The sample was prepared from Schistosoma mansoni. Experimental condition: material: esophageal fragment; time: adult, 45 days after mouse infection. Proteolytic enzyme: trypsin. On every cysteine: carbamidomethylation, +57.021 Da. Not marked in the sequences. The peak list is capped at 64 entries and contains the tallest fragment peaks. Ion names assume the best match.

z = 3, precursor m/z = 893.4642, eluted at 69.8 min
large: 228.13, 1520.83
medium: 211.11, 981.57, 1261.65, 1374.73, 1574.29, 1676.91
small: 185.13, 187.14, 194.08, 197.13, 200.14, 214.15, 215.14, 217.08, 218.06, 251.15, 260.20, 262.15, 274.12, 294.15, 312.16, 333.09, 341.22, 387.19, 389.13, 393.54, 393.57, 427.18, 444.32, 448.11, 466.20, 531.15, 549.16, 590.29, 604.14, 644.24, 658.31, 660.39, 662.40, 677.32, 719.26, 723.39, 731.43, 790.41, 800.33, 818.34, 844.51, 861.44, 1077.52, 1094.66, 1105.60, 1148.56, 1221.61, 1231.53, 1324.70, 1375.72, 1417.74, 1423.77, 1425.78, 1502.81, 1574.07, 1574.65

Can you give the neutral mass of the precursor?
Applying (m/z − 1.00728) × 3 yields 2677.371 Da.

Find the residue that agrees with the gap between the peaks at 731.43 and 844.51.
Subtraction gives 113.08, which matches the residue mass of leucine or isoleucine (L/I) (113.08).

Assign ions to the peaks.
185.13 LA internal | 187.14 y3 2+ | 197.13 VP internal | 200.14 a2 | 211.11 b2-NH3 | 215.14 TL internal | 217.08 DT internal | 218.06 CG internal | 228.13 b2 | 251.15 LH internal | 260.20 y2 | 274.12 IC internal | 312.16 PVD internal | 333.09 CGD internal | 341.22 b3 | 387.19 DTLG internal | 389.13 GDDT internal | 427.18 PVDD internal | 444.32 y4 | 448.11 CGDD internal | 660.39 y6 | 677.32 PVDDLH internal | 731.43 y7 | 844.51 y8 | 981.57 y9 | 1094.66 y10 | 1324.70 y12 | 1423.77 y13 | 1502.81 y14-H2O | 1520.83 y14 | 1676.91 y16

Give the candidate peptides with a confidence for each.
VQICGDDTLGVPVDDLHLASEALIK
P(correct): 99%
Alternative assignments: none close

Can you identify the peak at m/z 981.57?
The ion y9 accounts for m/z 981.57: the last 9 residues (HLASEALIK), charge 1+.